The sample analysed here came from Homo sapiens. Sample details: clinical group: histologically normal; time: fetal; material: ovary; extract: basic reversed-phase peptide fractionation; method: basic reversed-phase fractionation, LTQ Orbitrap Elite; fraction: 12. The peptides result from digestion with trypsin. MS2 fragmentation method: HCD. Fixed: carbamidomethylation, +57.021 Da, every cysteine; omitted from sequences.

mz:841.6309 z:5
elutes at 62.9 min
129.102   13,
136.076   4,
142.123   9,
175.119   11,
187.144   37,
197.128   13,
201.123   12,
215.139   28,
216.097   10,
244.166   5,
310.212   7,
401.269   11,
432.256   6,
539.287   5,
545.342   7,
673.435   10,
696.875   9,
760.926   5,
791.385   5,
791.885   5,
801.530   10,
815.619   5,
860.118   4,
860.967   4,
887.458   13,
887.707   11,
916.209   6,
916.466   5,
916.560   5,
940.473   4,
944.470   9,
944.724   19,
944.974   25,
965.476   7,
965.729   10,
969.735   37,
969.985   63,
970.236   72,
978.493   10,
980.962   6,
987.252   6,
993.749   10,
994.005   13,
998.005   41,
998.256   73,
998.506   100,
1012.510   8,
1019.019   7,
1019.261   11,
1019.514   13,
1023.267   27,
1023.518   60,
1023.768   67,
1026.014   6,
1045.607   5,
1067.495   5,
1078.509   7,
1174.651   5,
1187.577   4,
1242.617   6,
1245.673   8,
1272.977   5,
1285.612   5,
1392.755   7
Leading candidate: ITITNDQNRLTPEEIERMVN[+0.9840]DAEKFAEEDKKLKER (prob. 0.25); alternatively ITITN[+0.9840]DQNRLTPEEIERMVNDAEKFAEEDKKLKER (prob. 0.25); alternatively ITITNDQN[+0.9840]RLTPEEIERMVNDAEKFAEEDKKLKER (prob. 0.25); alternatively ITITNDQ[+0.9840]NRLTPEEIERMVNDAEKFAEEDKKLKER (prob. 0.15)
Neutral mass: 4203.118 Da
What each peak is (first sequence):
129.102   13 [none],
136.076   4 [none],
142.123   9 [none],
175.119   11 [y1+],
187.144   37 [a2+],
197.128   13 [b2-H2O+],
201.123   12 [none],
215.139   28 [b2+],
216.097   10 [none],
244.166   5 [none],
310.212   7 [b3-H2O+],
401.269   11 [y6++],
432.256   6 [y3+],
539.287   5 [none],
545.342   7 [y4+],
673.435   10 [y5+],
696.875   9 [y11++],
760.926   5 [y12++],
791.385   5 [none],
791.885   5 [none],
801.530   10 [y6+],
815.619   5 [none],
860.118   4 [none],
860.967   4 [y14++],
887.458   13 [none],
887.707   11 [none],
916.209   6 [none],
916.466   5 [none],
916.560   5 [y7+],
940.473   4 [none],
944.470   9 [none],
944.724   19 [none],
944.974   25 [none],
965.476   7 [none],
965.729   10 [none],
969.735   37 [none],
969.985   63 [none],
970.236   72 [none],
978.493   10 [none],
980.962   6 [none],
987.252   6 [none],
993.749   10 [none],
994.005   13 [none],
998.005   41 [none],
998.256   73 [none],
998.506   100 [none],
1012.510   8 [b17++],
1019.019   7 [none],
1019.261   11 [none],
1019.514   13 [none],
1023.267   27 [none],
1023.518   60 [none],
1023.768   67 [none],
1026.014   6 [none],
1045.607   5 [y8+],
1067.495   5 [none],
1078.509   7 [none],
1174.651   5 [y9+],
1187.577   4 [none],
1242.617   6 [b21++],
1245.673   8 [y10+],
1272.977   5 [none],
1285.612   5 [none],
1392.755   7 [y11+]